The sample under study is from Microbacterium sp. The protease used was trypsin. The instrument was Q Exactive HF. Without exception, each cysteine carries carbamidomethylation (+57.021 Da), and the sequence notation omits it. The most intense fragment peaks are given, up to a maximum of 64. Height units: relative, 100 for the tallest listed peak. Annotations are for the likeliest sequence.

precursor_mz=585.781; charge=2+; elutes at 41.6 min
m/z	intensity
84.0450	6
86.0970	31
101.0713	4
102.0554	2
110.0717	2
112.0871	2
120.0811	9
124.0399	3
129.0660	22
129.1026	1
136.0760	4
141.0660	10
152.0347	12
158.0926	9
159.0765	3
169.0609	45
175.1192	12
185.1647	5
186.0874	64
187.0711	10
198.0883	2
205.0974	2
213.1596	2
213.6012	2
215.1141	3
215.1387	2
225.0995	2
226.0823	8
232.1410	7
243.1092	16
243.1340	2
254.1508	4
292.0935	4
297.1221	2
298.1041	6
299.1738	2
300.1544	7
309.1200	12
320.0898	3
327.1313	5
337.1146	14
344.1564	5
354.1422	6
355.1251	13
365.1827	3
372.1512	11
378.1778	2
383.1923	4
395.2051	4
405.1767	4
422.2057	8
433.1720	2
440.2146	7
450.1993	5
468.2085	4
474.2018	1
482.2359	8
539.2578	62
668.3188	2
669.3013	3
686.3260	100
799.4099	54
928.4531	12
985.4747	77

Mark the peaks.
y(1)+ +R 175.12; y(2)+ +G 232.14; y(3)+ +Y 395.21; y(4)+ +S 482.24; y(5)+ +G 539.26; y(6)+ +F 686.33; y(7)+ +I 799.41; y(8)+ +E 928.45; y(9)+ +G 985.47; b(2)+ +GQ 186.09; b(3)+ +G 243.11; b(4)+ +E 372.15; y(3)-NH3+ 378.18; y(6)-H2O+ 668.32; y(6)-NH3+ 669.30; b(2)-NH3+ 169.06; b(3)-H2O+ 225.10; b(3)-NH3+ 226.08; b(4)-H2O+ 354.14; b(4)-NH3+ 355.13; b(5)-NH3+ 468.21; a(2)+ 158.09; a(3)+ 215.11; a(4)+ 344.16; int GE-CO 159.08; int GE 187.07; int FG 205.10; int EI-CO 215.14; int EI 243.13; int GEI 300.15; E-H2O immonium 84.05; L/I immonium 86.10; Q immonium 101.07; E immonium 102.06; R-NH3 immonium 112.09; F immonium 120.08; Y immonium 136.08

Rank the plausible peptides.
GQGEIFGSYGR
Estimated probability: 99%

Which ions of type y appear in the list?
y1, y2, y3, y4, y5, y6, y7, y8 and y9.